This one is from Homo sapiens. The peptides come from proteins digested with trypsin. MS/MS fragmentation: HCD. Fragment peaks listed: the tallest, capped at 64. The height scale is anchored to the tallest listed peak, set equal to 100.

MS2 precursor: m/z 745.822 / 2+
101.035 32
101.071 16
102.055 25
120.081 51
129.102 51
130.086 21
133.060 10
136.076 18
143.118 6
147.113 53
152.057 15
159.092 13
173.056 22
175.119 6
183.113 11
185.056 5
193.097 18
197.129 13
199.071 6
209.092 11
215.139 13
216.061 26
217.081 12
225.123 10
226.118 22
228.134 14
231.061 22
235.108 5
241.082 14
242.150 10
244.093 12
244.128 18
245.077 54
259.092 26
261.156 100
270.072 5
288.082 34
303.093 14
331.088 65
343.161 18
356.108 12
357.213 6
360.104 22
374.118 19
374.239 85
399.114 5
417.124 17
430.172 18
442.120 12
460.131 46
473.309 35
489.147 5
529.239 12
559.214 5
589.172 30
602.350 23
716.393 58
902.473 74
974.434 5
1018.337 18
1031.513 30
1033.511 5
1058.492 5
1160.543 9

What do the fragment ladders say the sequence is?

Neutral precursor mass: 1489.629 Da, from m/z 745.822 at charge 2+.

y series, C-terminal residue first, counted from water plus a proton (19.018):
y1 147.113: +128.095 = K
y2 261.156: +114.043 = N
y3 374.239: +113.083 = L/I
y4 473.309: +99.070 = V
y5 602.350: +129.041 = E
y6 716.393: +114.043 = N
y7 902.473: +186.080 = W
y8 1031.513: +129.040 = E
From: last y ion; to: whole peptide (MH+); difference: 459.12 = an unresolved gap

We read the b series from the N-terminus, starting from a proton (1.007):
b1 101.035: +100.028 = G with the terminal +43.01
b2 216.061: +115.026 = D
b3 331.088: +115.027 = D
b4 460.131: +129.043 = E
b5 589.172: +129.041 = E
b ion 1018.337: +429.165 = an unresolved gap

The sequence assigned to this spectrum is [+43.0058]-GDDEEWNEVLNK, and its computed mass is 1489.632 Da. The ladders do not distinguish L from I.

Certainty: near certain, 99%
Ions assigned: 147.11 is y1, 261.16 is y2, 374.24 is y3, 473.31 is y4, 602.35 is y5, 716.39 is y6, 902.47 is y7, 1031.51 is y8, 101.04 is b1, 216.06 is b2, 331.09 is b3, 460.13 is b4, 589.17 is b5, 1018.34 is b8, 129.10 is y1-H2O, 130.09 is y1-NH3, 244.13 is y2-NH3, 357.21 is y3-NH3, 442.12 is b4-H2O, 303.09 is a3, 217.08 is DE-CO internal, 228.13 is LN internal, 231.06 is DD internal, 241.08 is EE-H2O internal, 244.09 is NE internal, 245.08 is DE internal, 259.09 is EE internal, 343.16 is NEV internal, 356.11 is DEE-H2O internal, 360.10 is DDE internal, 374.12 is DEE internal, 430.17 is EWN internal, 489.15 is DDEE internal, 529.24 is WNEV internal, 559.21 is EEWN internal, 102.06 is immonium E, 159.09 is immonium W